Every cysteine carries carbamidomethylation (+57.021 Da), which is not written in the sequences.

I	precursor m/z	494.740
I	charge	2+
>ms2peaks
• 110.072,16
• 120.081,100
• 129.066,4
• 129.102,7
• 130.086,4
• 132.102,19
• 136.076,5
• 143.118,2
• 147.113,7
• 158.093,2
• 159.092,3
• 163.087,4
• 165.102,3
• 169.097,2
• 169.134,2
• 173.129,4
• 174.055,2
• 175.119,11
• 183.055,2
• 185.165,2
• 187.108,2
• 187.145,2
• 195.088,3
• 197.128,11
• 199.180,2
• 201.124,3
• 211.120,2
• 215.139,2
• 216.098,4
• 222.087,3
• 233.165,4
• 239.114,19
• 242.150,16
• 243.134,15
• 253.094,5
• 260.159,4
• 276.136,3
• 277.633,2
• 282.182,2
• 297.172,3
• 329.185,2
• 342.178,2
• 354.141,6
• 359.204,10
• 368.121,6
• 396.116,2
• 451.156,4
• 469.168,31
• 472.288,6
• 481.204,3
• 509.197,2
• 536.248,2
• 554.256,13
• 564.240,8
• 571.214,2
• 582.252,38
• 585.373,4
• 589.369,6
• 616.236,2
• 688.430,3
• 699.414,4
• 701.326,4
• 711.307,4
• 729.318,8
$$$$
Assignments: {"y1+": 132.102, "y2+": 260.159, "b2+": 239.114, "b3+": 354.141, "b4+": 469.168, "b5+": 582.252, "b6+": 729.318, "y2-H2O+": 242.150, "y2-NH3+": 243.134, "b4-H2O+": 451.156, "b5-H2O+": 564.240, "b6-H2O+": 711.307, "a2+": 211.120, "a5+": 554.256, "a6+": 701.326, "internal HD": 253.094, "internal FQ": 276.136, "internal HDD": 368.121, "internal HDDL": 481.204, "immonium H": 110.072, "immonium F": 120.081}
Plausible peptides:
1. THDDLFQL: 99%
PTMs: none; Formula: C44H65N11O15; Intensity explained: 67%; Bond coverage: 6 of 7

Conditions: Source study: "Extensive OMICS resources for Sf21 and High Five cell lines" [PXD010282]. Species listed for the study: Spodoptera frugiperda and Trichoplusia ni. Experimental condition: strain: Sf21; material: cells; extract: tryptic peptides, high pH reversed-phase prefractionated; method: MaxQuant Andromeda peak list, HCD FTMS. Cleaved with trypsin. These are deconvoluted peaks, so an ion of higher charge, the precursor included, can appear at its 1+ m/z.